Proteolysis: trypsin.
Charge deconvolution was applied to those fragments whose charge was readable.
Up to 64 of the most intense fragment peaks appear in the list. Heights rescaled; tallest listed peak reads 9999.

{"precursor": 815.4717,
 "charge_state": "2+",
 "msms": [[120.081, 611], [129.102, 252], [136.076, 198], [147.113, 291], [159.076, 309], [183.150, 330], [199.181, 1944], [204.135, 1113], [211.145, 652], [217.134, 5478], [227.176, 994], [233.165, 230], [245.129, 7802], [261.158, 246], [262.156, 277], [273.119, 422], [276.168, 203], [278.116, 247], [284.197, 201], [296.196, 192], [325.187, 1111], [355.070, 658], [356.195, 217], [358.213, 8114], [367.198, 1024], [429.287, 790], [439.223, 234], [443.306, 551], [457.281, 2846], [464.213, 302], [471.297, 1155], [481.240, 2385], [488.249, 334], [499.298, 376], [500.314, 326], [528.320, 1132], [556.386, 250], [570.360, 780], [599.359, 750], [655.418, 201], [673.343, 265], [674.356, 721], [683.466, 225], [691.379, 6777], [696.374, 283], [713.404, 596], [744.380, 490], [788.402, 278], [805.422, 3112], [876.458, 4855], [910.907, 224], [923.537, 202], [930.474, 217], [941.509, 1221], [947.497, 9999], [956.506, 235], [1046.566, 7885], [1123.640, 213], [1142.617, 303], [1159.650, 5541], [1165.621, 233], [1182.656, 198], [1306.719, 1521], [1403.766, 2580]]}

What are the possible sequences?
- LLPFLVAANPINYGK: very strong, 99%

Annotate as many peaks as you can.
147.113 is y1, 204.135 is y2, 367.198 is y3, 481.240 is y4, 691.379 is y6, 805.422 is y7, 876.458 is y8, 947.497 is y9, 1046.566 is y10, 1159.650 is y11, 1306.719 is y12, 1403.766 is y13, 227.176 is b2, 471.297 is b4, 129.102 is y1-H2O, 464.213 is y4-NH3, 674.356 is y6-NH3, 788.402 is y7-NH3, 930.474 is y9-NH3, 1142.617 is y11-NH3, 199.181 is a2, 443.306 is a4, 183.150 is LP-CO internal, 211.145 is LP internal, 217.134 is PF-CO internal, 233.165 is FL-CO internal, 245.129 is PF internal, 261.158 is FL internal, 278.116 is NY internal, 284.197 is LVA internal, 325.187 is NPI internal, 356.195 is VAAN internal, 358.213 is LPF internal, 457.281 is PFLV internal, 488.249 is PINY internal, 528.320 is PFLVA internal, 599.359 is PFLVAA internal, 120.081 is Imm-F, 136.076 is Imm-Y

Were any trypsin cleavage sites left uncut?
None were missed.

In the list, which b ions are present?
b2 and b4.

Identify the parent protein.
18S rRNA aminocarboxypropyltransferase (LOC118262108, A0A9R0CU08, Spodoptera frugiperda), residues 140 to 154 (other genes whose proteins hold it: 2).